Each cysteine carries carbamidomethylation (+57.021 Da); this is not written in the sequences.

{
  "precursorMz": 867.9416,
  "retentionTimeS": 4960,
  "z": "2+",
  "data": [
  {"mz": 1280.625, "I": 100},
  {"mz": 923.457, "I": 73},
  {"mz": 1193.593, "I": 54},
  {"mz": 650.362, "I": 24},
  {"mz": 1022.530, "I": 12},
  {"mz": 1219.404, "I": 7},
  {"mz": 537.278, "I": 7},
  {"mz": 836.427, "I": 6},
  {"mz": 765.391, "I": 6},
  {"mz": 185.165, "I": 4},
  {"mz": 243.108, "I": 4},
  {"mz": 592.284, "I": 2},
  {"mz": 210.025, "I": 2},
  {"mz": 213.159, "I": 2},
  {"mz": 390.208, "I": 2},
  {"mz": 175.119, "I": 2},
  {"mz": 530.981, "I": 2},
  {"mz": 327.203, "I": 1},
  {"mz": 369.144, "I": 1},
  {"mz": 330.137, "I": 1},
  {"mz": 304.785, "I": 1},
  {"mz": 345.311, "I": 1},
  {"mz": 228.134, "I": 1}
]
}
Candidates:
#1 VINQSGNVSADIFNTR, 0.99
PTMs: none; Calculated mass: 1733.8697 Da; Precursor error: -0.6 ppm; Share of listed intensity explained: 94%; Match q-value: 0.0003; Protein: Protein kinase domain-containing protein (CHLRE_06g310100v5, A0A2K3DRM4); Location: 394-409; Organism: Chlamydomonas reinhardtii
What each peak is: y1 = 175.119, a2 = 185.165, b2 = 213.159, int(IN) = 228.134, int(NQ) = 243.108, b3 = 327.203, y3 = 390.208, y4 = 537.278, y5 = 650.362, y6 = 765.391, y7 = 836.427, y8 = 923.457, y9 = 1022.530, y11 = 1193.593, y12 = 1280.625

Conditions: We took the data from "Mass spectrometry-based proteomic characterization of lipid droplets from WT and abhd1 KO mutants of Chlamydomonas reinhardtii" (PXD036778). In terms of species, the sample is from Chlamydomonas reinhardtii. Conditions of this sample: material: isolated lipid droplets; treatment: nitrogen starvation; genotype: abhd1-2 knockout. Enzyme: trypsin. Spectra from Q Exactive HF.